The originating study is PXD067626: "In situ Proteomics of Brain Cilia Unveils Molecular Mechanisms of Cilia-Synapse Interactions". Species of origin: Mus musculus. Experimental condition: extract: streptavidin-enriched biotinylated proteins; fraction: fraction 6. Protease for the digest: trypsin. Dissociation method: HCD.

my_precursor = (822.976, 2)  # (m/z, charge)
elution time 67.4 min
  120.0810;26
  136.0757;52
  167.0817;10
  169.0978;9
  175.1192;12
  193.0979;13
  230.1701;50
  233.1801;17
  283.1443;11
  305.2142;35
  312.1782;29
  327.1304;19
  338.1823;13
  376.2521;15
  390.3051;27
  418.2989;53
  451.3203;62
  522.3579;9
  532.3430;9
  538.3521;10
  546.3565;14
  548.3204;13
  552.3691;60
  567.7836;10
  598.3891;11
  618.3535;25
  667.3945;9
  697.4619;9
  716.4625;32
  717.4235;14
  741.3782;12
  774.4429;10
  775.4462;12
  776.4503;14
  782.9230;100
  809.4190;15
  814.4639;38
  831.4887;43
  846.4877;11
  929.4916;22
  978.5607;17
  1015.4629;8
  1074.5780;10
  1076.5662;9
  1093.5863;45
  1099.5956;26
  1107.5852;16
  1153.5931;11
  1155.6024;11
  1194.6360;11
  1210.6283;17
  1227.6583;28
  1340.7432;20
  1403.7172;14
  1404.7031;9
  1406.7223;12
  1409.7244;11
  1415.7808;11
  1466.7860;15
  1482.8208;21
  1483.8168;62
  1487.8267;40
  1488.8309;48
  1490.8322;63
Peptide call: (tmtpro)-IQGLDFDTK(tmtpro) - 99%
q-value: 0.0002
From protein: Girdin (Ccdc88a, Q5SNZ0)
Taxon: Mus musculus
Residues whose order the peaks leave open: G3-L4
Interpreted peaks: 451.3203 y(1), 552.3691 y(2), 667.3945 y(3), 814.4639 y(4), 929.4916 y(5), 1099.5956 y(7), 1227.6583 y(8), 418.2989 b(1), 546.3565 b(2), 716.4625 b(4), 831.4887 b(5), 978.5607 b(6), 1093.5863 b(7), 1194.6360 b(8), 1210.6283 y(8)-NH3, 1076.5662 b(7)-NH3, 390.3051 a(1), 120.0810 Imm-F, 305.2142 whole tag